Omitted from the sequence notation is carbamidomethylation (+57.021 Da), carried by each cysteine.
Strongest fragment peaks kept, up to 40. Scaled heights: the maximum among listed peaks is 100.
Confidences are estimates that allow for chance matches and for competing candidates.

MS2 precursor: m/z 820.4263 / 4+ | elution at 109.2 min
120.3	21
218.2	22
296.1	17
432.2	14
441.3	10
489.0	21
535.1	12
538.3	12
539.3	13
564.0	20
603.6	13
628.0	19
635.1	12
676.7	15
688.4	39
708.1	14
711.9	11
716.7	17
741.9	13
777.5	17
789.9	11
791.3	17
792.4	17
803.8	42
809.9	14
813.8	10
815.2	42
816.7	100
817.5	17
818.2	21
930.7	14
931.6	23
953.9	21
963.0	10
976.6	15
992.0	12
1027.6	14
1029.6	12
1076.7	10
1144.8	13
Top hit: ERPFFGELVEFMTSGPVVVQVLEGENAVAK
Reliability: 90%
Monoisotopic mass: 3277.6693 Da
Cleavages seen: 11 of 29
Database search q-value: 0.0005
From protein: Nucleoside diphosphate kinase (ndk, A9W4A4)
Position in protein: 56-85
Neutral mass: 3277.676 Da
Marked peaks: 120.3 is imm(F), 218.2 is y2, 432.2 is b7^2, 489.0 is b8^2, 538.3 is b9^2, 676.7 is b11^2, 688.4 is y7, 741.9 is b12^2, 792.4 is b13^2, 930.7 is y9, 963.0 is b17^2, 976.6 is b8, 1029.6 is y10

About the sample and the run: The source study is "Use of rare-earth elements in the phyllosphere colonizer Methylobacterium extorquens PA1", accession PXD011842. Taxonomy: Methylorubrum extorquens PA1. Recorded for this sample: strain: PA1; material: bacterial cells; setting: in planta (Arabidopsis thaliana phyllosphere). Cleavage enzyme: trypsin. The spectra come from Orbitrap Fusion, and fragmentation was by HCD. Fragment tolerance: 0.5 m/z.